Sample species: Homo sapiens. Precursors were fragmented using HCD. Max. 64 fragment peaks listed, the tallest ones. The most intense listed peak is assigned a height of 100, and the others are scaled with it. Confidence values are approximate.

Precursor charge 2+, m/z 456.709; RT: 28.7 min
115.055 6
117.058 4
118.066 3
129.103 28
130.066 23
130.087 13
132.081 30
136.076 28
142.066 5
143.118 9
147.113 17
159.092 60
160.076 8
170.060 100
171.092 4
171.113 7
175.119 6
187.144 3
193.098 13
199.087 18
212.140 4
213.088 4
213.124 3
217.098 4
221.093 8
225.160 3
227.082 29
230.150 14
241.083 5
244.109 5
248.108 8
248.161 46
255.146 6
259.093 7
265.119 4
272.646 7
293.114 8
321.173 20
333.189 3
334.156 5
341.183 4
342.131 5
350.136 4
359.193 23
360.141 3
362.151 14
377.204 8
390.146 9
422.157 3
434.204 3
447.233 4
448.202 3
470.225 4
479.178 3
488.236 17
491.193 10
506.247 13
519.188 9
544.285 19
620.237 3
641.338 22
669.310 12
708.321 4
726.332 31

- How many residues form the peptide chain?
  Residues: 7.

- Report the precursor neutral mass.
  The neutral mass is 911.403 Da, from (m/z − 1.00728) × 2.

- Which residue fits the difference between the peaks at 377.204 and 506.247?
  Gap 129.043: glutamate (E), residue mass 129.043.

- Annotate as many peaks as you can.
  147.113: y1 +K | 248.161: y2 +T | 377.204: y3 +E | 506.247: y4 +E | 669.310: y5 +Y | 726.332: y6 +G | 244.109: b2 +WG | 129.103: y1-18 | 130.087: y1-17 | 230.150: y2-18 | 359.193: y3-18 | 488.236: y4-18 | 708.321: y6-18 | 342.131: int. EET-18 | 350.136: int. GYE | 360.141: int. EET | 422.157: int. YEE | 479.178: int. GYEE | 136.076: immonium Y | 159.092: immonium W

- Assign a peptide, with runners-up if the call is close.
  WGYEETK 0.99